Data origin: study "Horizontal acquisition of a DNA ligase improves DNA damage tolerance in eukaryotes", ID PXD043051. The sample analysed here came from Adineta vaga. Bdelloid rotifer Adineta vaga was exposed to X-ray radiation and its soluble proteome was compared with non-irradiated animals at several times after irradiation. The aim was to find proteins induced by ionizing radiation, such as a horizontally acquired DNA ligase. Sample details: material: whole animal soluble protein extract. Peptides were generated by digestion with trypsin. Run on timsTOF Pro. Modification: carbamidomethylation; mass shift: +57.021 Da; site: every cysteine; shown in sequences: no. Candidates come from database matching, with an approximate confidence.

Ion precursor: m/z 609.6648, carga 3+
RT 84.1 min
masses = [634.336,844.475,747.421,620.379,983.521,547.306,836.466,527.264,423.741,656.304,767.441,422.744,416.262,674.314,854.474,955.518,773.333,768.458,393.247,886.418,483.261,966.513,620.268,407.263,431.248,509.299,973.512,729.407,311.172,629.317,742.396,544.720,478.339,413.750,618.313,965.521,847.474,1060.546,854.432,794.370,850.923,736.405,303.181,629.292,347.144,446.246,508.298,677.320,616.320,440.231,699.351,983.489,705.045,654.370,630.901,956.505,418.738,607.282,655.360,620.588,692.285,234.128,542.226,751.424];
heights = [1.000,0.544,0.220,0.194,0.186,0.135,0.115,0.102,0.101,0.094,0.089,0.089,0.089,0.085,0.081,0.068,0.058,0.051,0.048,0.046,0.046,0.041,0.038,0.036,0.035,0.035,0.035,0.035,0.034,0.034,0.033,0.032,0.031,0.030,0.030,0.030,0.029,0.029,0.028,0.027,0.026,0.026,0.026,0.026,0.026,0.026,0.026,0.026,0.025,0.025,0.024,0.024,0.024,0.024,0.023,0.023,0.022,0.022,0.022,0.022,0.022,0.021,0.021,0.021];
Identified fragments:
  303.18 y2+ +QR
  416.26 y3+ +L
  547.31 y4+ +M
  634.34 y5+ +S
  747.42 y6+ +L
  844.48 y7+ +P
  422.74 y7++
  973.51 y8+ +E
  1060.55 y9+ +S
  407.26 b4+
  620.38 b6+ +VN
  767.44 b7+ +F
  854.47 b8+ +S
  983.52 b9+ +E
  616.32 y5-H2O+
  729.41 y6-H2O+
  955.52 y8-H2O+
  956.51 y8-NH3+
  836.47 b8-H2O+
  965.52 b9-H2O+
  311.17 internal PVN
  393.25 internal PVPV
  674.31 internal PVNFSE
Ranking: {"IPVPVNFSEPLSMLQR": "99%"}
Molecular formula: C83H135N21O23S; Monoisotopic mass: 1825.9760 Da; Explained intensity: 69%; Bonds covered: 10 of 15; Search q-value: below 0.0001